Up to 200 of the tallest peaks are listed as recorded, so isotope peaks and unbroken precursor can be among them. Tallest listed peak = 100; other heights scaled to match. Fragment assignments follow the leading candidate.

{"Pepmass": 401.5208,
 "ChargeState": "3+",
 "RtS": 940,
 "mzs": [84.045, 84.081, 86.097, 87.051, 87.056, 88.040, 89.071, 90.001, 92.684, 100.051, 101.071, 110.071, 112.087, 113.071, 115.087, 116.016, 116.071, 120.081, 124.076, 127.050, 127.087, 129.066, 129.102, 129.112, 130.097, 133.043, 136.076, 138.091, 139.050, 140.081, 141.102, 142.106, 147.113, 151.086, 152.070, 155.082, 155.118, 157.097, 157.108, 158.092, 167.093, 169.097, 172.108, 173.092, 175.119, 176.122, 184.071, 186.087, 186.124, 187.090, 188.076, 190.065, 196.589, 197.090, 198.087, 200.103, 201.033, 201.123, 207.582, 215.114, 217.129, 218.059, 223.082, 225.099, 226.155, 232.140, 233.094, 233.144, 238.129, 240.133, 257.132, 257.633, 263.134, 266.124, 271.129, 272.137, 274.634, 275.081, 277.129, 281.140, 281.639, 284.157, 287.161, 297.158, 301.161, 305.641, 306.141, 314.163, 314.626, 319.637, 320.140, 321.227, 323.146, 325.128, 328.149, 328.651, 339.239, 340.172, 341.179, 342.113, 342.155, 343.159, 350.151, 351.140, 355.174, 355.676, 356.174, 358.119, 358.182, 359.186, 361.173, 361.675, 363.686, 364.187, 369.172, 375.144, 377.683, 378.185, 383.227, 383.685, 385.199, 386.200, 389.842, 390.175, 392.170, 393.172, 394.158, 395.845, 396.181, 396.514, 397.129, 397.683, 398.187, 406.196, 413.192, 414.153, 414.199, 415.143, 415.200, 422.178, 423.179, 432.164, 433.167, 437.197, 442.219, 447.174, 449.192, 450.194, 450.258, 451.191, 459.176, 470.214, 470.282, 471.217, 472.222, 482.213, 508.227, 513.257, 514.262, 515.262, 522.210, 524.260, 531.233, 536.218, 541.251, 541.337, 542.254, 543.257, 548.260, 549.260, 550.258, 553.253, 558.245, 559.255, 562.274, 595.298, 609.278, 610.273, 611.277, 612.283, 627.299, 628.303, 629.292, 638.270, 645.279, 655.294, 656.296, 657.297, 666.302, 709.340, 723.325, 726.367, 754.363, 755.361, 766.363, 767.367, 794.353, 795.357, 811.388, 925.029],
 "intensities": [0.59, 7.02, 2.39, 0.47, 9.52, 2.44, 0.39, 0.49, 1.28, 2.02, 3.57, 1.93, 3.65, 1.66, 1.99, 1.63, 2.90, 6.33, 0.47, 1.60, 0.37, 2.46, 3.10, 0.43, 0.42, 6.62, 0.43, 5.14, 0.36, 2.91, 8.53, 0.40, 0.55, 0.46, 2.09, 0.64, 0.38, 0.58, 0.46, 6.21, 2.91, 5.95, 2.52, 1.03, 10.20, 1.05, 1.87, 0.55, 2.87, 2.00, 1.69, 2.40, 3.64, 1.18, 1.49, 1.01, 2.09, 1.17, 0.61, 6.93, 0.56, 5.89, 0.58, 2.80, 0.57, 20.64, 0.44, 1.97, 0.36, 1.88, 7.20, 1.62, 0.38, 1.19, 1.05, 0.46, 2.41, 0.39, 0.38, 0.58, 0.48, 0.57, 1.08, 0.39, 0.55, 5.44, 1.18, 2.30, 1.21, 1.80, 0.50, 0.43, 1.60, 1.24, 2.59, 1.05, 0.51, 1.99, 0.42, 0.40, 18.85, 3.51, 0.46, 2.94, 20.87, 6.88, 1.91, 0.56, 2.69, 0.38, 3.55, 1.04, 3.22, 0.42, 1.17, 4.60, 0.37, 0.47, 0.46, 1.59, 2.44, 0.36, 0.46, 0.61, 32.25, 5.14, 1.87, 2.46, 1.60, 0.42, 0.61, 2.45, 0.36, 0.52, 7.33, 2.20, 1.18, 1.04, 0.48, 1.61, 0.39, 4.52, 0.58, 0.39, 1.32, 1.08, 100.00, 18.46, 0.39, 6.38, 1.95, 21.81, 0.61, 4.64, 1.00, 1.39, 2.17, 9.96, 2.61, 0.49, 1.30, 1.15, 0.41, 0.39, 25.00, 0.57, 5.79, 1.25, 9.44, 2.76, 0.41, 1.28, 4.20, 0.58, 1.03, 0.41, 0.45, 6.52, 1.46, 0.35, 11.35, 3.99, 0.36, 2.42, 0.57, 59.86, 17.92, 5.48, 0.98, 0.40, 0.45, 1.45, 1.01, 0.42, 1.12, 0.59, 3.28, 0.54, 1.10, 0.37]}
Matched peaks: 87.056 [immonium N] | 101.071 [int(AG-CO)] | 110.071 [immonium H] | 112.087 [immonium R-NH3] | 120.081 [immonium F] | 129.066 [int(AG)] | 129.102 [int(VG-CO)] | 129.112 [immonium R] | 133.043 [immonium C(cam)] | 157.097 [int(VG)] | 157.108 [y1-H2O] | 158.092 [y1-NH3] | 175.119 [y1] | 176.122 [y1 iso1] | 186.087 [int(AN)] | 188.076 [y3-NH3^2] | 190.065 [int(GC[Carbamidomethyl]-CO)] | 196.589 [y3^2] | 197.090 [y3^2 iso1] | 200.103 [int(AGA)] | 215.114 [y2-NH3] | 218.059 [int(GC[Carbamidomethyl])] | 225.099 [y4^2] | 232.140 [y2] | 233.144 [y2 iso1] | 266.124 [int(HAG)] | 271.129 [b5^2] | 274.634 [y5^2] | 275.081 [int(GC[Carbamidomethyl]G)] | 314.163 [a2] | 319.637 [b6-NH3^2] | 320.140 [b6-NH3^2 iso1] | 323.146 [y6-NH3^2] | 328.149 [b6^2] | 328.651 [b6^2 iso1] | 342.155 [b2] | 343.159 [b2 iso1] | 369.172 [b7-NH3^2] | 375.144 [y3-NH3] | 377.683 [b7^2] | 385.199 [a3] | 386.200 [a3 iso1] | 392.170 [y3] | 393.172 [y3 iso1] | 395.845 [p-NH3^3] | 396.181 [p-NH3^3 iso1] | 396.514 [p-NH3^3 iso2] | 397.683 [b8-NH3^2] | 398.187 [b8-NH3^2 iso1] | 406.196 [b8^2] | 413.192 [b3] | 414.199 [b3 iso1] | 415.200 [b3 iso2] | 432.164 [y4-NH3] | 433.167 [y4-NH3 iso1] | 442.219 [a4] | 449.192 [y4] | 450.194 [y4 iso1] | 470.214 [b4] | 471.217 [b4 iso1] | 472.222 [b4 iso2] | 513.257 [a5] | 514.262 [a5 iso1] | 515.262 [a5 iso2] | 531.233 [y5-NH3] | 541.251 [b5] | 542.254 [b5 iso1] | 543.257 [b5 iso2] | 548.260 [y5] | 549.260 [y5 iso1] | 627.299 [a6] | 628.303 [a6 iso1] | 638.270 [b6-NH3] | 645.279 [y6-NH3] | 655.294 [b6] | 656.296 [b6 iso1] | 657.297 [b6 iso2] | 726.367 [a7] | 754.363 [b7] | 755.361 [b7 iso1] | 794.353 [b8-NH3] | 795.357 [b8-NH3 iso1] | 811.388 [b8]
Likeliest peptide: [Carbamidomethyl]-FHAGANVGC[Carbamidomethyl]GR
Posterior probability: 45%
Also possible: FH[Carbamidomethyl]AGANVGC[Carbamidomethyl]GR 25%
Measured neutral mass: 1201.541 Da

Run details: Cleavage enzyme: trypsin. Tandem mass spectra were obtained by HCD.